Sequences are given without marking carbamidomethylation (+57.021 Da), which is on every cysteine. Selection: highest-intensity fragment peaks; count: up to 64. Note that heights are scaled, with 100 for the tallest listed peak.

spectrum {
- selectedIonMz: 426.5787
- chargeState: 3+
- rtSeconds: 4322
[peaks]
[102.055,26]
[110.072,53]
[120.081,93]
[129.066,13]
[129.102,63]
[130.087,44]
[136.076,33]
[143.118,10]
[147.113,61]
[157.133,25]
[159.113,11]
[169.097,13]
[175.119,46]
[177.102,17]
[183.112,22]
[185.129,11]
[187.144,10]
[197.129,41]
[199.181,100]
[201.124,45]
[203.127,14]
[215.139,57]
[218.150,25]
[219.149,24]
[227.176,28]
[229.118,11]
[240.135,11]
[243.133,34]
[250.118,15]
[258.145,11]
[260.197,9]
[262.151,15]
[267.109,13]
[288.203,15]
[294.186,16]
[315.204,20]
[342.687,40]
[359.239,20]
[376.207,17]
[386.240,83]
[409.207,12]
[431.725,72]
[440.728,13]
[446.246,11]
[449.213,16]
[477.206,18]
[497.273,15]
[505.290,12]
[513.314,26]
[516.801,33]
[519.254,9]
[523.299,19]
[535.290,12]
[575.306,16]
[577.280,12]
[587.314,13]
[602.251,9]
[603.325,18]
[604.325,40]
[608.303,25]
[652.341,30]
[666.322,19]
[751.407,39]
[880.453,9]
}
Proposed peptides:
1. [Carbamyl]-KLLEVEHPAAK, probability 0.98
Modified residues: carbamylation on the N-terminus
Precursor mass error: +0.3 ppm
Intensity explained: 37%
Annotation:
386.240 y4
431.725 y8-18^2
129.102 y1-18
147.113 y1
110.072 immonium H
201.124 y2-17
130.087 y1-17
751.407 y7
652.341 y6
102.055 immonium E
218.150 y2
523.299 y5
376.207 y7^2
262.151 y5^2
497.273 y9^2
440.728 y8^2
240.135 int(PAA)
880.453 y8

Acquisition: Organism: Homo sapiens. Sample details: material: cell line; strain: A2780CP70. Fragmentation was carried out by HCD.